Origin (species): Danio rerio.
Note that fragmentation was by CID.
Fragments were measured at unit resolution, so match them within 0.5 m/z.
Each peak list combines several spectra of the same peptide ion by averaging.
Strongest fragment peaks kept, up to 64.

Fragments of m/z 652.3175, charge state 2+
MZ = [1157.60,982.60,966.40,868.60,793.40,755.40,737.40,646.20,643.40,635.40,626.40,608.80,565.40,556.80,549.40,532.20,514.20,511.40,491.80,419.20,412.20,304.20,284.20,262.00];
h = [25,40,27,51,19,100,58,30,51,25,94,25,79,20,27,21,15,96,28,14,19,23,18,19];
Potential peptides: {"SSFNLEDVQHK": "99%"}
Chemical formula: C56H86N16O20; Calculated mass: 1302.6204 Da; Backbone bonds with an ion: 10 of 10; Order taken from the database: none
Labelled peaks:
284.20 y2
304.20 b3-18
412.20 y3
419.20 b4-17
491.80 y8^2
511.40 y4
549.40 b5
565.40 y9^2
608.80 y10^2
626.40 y5
643.40 prec-18^2
755.40 y6
793.40 b7
868.60 y7
982.60 y8
1157.60 b10